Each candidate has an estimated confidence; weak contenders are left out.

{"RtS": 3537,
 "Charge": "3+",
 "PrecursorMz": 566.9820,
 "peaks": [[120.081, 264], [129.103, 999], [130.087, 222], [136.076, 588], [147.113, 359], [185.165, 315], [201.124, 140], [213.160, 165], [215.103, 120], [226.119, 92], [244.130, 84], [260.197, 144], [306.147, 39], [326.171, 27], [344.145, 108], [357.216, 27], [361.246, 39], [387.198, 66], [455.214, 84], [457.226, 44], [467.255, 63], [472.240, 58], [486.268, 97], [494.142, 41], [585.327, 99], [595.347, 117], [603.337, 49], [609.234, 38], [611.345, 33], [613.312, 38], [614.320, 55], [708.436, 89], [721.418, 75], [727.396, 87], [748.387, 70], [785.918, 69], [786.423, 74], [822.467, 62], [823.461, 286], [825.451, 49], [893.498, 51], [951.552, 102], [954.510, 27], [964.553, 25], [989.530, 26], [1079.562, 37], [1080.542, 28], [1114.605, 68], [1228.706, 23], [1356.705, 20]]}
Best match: KDVEIYKDLSFTLK (prob. 99%)
Modifications: none; Backbone bonds with an ion: 11 of 13; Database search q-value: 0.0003; Taxon: Plasmodium falciparum; Precursor neutral mass: 1697.924 Da
Annotation:
- 120.081: imm F
- 129.103: y1-H2O
- 130.087: y1-NH3
- 136.076: imm Y
- 147.113: y1
- 201.124: LS internal
- 215.103: DV internal
- 226.119: b2-H2O
- 244.130: b2
- 260.197: y2
- 326.171: b3-NH3
- 344.145: DVE internal
- 357.216: KDL internal
- 361.246: y3
- 455.214: b4-NH3
- 472.240: b4
- 585.327: b5
- 595.347: y5
- 708.436: y6
- 748.387: b6
- 785.918: y13 2+
- 786.423: y13 2+ iso1
- 823.461: y7
- 951.552: y8
- 1114.605: y9

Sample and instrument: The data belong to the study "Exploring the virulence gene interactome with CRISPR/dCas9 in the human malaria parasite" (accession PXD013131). Sample organism: Plasmodium falciparum 3D7. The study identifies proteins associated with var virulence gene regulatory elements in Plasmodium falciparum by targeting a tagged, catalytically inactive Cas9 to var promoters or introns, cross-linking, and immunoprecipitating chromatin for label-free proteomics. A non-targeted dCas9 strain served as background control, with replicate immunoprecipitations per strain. Conditions of this sample: strain: 3D7. The protein sample was treated with trypsin for digestion. How were the spectra acquired? On Q Exactive HF-X, using HCD.